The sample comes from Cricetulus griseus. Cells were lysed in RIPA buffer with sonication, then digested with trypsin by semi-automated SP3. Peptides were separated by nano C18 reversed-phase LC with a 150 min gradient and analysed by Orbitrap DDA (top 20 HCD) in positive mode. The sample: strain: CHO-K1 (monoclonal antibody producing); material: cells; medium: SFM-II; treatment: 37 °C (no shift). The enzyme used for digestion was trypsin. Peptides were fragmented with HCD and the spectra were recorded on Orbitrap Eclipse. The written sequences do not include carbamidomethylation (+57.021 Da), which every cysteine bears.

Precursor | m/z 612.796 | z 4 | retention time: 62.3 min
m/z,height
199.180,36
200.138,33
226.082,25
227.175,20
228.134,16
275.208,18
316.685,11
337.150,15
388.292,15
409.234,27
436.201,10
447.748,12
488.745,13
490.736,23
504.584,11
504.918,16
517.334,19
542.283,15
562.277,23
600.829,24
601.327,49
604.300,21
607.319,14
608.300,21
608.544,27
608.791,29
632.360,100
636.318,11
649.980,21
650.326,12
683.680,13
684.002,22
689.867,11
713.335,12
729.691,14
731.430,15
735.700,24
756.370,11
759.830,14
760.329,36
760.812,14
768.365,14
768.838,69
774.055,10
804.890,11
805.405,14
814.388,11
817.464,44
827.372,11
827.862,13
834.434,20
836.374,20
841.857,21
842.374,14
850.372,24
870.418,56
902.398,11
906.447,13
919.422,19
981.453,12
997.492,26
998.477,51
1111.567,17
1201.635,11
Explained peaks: 226.08: b2-H2O | 275.21: y2 | 316.69: y5++ | 388.29: y3 | 447.75: y7++ | 504.58: y12+++ | 504.92: y12+++ isotope | 517.33: y4 | 604.30: y15+++ | 608.30: precursor-H2O++++ | 608.54: precursor-NH3++++ | 608.79: precursor-NH3++++ isotope | 632.36: y5 | 649.98: y16+++ | 731.43: y6 | 735.70: y19+++ | 756.37: y12++ | 768.84: b14-H2O++ | 804.89: y13-H2O++ | 850.37: b15-H2O++ | 870.42: y14++ | 919.42: b9-H2O
Peptide call: ENGVTHAIDYHTTDYVDEIKK
How sure: 99%
Formula: C107H162N28O38 | Intensity explained: 41% | Bond coverage: 11 of 20 | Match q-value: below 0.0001 | Precursor neutral mass: 2447.155 Da | Residues the ladder does not order: E1-N2, G3-T5, I8-D9, Y10-D14
Looks chimeric with: ILQSFTVDSSK [z=2] - 227.18: b2 | 436.20: y4 | 636.32: y6 | 998.48: y9 | 1111.57: y10